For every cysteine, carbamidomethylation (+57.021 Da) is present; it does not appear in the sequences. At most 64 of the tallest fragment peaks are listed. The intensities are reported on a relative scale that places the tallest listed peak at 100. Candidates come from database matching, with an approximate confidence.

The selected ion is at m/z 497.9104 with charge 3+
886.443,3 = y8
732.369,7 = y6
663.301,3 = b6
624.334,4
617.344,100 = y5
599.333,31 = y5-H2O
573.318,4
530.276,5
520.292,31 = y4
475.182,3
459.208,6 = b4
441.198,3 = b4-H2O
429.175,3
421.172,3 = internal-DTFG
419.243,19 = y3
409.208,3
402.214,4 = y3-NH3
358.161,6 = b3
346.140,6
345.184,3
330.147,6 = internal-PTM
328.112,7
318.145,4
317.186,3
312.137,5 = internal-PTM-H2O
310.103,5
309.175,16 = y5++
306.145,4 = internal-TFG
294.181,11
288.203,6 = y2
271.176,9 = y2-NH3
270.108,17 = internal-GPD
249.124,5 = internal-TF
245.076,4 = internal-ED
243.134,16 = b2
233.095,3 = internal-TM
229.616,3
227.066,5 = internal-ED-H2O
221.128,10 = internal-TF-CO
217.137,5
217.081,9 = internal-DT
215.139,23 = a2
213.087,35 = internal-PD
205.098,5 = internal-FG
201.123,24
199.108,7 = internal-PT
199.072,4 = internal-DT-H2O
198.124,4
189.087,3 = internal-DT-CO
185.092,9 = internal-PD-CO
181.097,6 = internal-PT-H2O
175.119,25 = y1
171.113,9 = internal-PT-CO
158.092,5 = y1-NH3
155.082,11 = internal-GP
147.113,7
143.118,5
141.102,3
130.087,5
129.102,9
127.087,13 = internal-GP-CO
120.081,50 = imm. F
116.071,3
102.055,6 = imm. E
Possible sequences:
1) LEDTFGPDPTMIR | 99%
Molecular formula: C65H102N16O22S | Calculated monoisotopic mass: 1490.7075 Da | Precursor mass error: +1.2 ppm | Matched intensity: 81% | Bonds covered: 11 of 12 | From protein: CCN family member 2 (CCN2, P29279) | Protein positions: 184-196 | Precursor neutral mass: 1490.709 Da

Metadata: The sample analysed here came from Homo sapiens. The study builds an MRM assay for cytokines and chemokines secreted by primary human umbilical vein endothelial cells. This dataset holds the shotgun secretome profiles of untreated cells: three biological replicates, each measured twice. The sample: strain: HUVEC (primary human umbilical vein endothelial cells); treatment: untreated; method: shotgun LC-MS/MS, Q Exactive. The protein sample was treated with trypsin for digestion. MS2 fragmentation method: HCD.